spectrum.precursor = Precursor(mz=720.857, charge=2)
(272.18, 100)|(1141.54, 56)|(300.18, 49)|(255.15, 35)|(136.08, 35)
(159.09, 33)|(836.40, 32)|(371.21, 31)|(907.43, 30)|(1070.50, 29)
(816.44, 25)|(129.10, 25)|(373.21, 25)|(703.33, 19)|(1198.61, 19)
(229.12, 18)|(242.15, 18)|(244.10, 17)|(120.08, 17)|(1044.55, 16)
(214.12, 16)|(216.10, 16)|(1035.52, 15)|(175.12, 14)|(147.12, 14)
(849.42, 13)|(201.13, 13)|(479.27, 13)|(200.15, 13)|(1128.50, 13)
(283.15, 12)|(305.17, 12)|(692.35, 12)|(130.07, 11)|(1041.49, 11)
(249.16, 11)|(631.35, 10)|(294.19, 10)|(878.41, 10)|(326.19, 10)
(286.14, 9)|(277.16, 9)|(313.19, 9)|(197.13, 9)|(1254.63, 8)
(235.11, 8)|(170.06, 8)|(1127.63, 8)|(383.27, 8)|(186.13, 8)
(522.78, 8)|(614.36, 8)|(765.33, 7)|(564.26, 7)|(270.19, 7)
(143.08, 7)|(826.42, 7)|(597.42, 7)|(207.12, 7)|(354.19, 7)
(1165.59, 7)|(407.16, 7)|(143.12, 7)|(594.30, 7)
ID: WLAYAGNADNAFK
Estimated confidence: confident, 99%
Calculated monoisotopic mass: 1439.6834 Da; Cleavages seen: 9 of 12; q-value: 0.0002; Observed mass: 1439.699 Da
Fragment matches:
(272.18, 100) "a2"|(1141.54, 56) "y11"|(300.18, 49) "b2"|(255.15, 35) "none"|(136.08, 35) "Y immonium"
(159.09, 33) "W immonium"|(836.40, 32) "y8"|(371.21, 31) "b3"|(907.43, 30) "y9"|(1070.50, 29) "y10"
(816.44, 25) "none"|(129.10, 25) "y1-H2O"|(373.21, 25) "none"|(703.33, 19) "none"|(1198.61, 19) "none"
(229.12, 18) "none"|(242.15, 18) "none"|(244.10, 17) "none"|(120.08, 17) "F immonium"|(1044.55, 16) "none"
(214.12, 16) "none"|(216.10, 16) "none"|(1035.52, 15) "none"|(175.12, 14) "none"|(147.12, 14) "y1"
(849.42, 13) "none"|(201.13, 13) "none"|(479.27, 13) "y4"|(200.15, 13) "none"|(1128.50, 13) "none"
(283.15, 12) "none"|(305.17, 12) "none"|(692.35, 12) "none"|(130.07, 11) "none"|(1041.49, 11) "none"
(249.16, 11) "none"|(631.35, 10) "none"|(294.19, 10) "y2"|(878.41, 10) "none"|(326.19, 10) "none"
(286.14, 9) "none"|(277.16, 9) "y2-NH3"|(313.19, 9) "none"|(197.13, 9) "none"|(1254.63, 8) "y12"
(235.11, 8) "int AY"|(170.06, 8) "none"|(1127.63, 8) "none"|(383.27, 8) "none"|(186.13, 8) "none"
(522.78, 8) "none"|(614.36, 8) "none"|(765.33, 7) "none"|(564.26, 7) "none"|(270.19, 7) "none"
(143.08, 7) "none"|(826.42, 7) "none"|(597.42, 7) "none"|(207.12, 7) "int AY-CO"|(354.19, 7) "none"
(1165.59, 7) "none"|(407.16, 7) "none"|(143.12, 7) "none"|(594.30, 7) "y5"
Another precursor seems to contribute: AAVAADLNVLQPEK, 2+, precursor 719.91. Ions: 143.08 b2, 242.15 b3, 313.19 b4, 373.21 y3, 614.36 y5

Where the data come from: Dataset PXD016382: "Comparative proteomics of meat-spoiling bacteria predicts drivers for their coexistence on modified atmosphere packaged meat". Proteins were subjected to digestion with trypsin. Fragmentation: HCD; instrument: Q Exactive HF-X.